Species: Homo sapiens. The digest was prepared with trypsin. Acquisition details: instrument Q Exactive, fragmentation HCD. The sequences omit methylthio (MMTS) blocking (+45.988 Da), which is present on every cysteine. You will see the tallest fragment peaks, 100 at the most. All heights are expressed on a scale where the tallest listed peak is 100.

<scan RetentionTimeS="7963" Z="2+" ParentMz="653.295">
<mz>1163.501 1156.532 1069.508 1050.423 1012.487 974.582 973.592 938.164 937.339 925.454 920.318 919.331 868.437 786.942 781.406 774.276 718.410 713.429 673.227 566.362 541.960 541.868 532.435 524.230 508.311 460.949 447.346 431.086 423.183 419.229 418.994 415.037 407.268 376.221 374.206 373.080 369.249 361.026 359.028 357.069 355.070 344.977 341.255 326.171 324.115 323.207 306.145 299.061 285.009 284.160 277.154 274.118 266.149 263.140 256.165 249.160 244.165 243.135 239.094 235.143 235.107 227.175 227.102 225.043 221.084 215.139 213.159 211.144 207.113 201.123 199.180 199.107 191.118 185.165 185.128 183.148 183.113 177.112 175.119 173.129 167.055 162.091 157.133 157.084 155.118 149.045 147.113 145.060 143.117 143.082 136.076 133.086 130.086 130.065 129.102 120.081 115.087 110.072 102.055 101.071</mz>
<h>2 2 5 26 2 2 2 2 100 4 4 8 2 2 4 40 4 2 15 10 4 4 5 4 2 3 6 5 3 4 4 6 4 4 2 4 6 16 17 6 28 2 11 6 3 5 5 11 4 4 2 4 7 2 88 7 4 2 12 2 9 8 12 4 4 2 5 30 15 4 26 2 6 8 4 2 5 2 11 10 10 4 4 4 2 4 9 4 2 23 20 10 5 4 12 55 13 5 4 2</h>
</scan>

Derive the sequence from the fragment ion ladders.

Precursor m/z = 653.295, charge = 2+, neutral mass = 1304.575 Da.

y series, C-terminal residue first, counted from water plus a proton (19.018):
y1 175.119: +156.101 = R
y2 324.115: +148.996 = C(+45.99)
y3 423.183: +99.068 = V
y4 524.230: +101.047 = T
y5 673.227: +148.997 = C(+45.99)
y6 774.276: +101.049 = T
y7 937.339: +163.063 = Y
y8 1050.423: +113.084 = L/I
y9 1163.501: +113.078 = L/I
Interval from the last y ion to the full peptide (MH+): 142.08 = possibly A + A

b series, read from the N-terminus, starting from a proton (1.007):
b2 143.082: +142.075 = possibly A + A
b3 256.165: +113.083 = L/I
b4 369.249: +113.084 = L/I

Together the steps give [142.075]LLYTCTVCR, with each open stretch written as its mass. I and L are not distinguished.

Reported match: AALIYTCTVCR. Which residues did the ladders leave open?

The gap of 142.075 is AA, calculated 142.074.
Whole peptide: calculated 1304.575 Da, measured 1304.575.

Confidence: 99%
Peak annotations: 175.12 [y1], 324.12 [y2], 423.18 [y3], 524.23 [y4], 673.23 [y5], 774.28 [y6], 937.34 [y7], 1050.42 [y8], 1163.50 [y9], 143.08 [b2], 256.17 [b3], 369.25 [b4], 919.33 [y7-H2O], 920.32 [y7-NH3], 115.09 [a2], 341.26 [a4], 136.08 [Y immonium]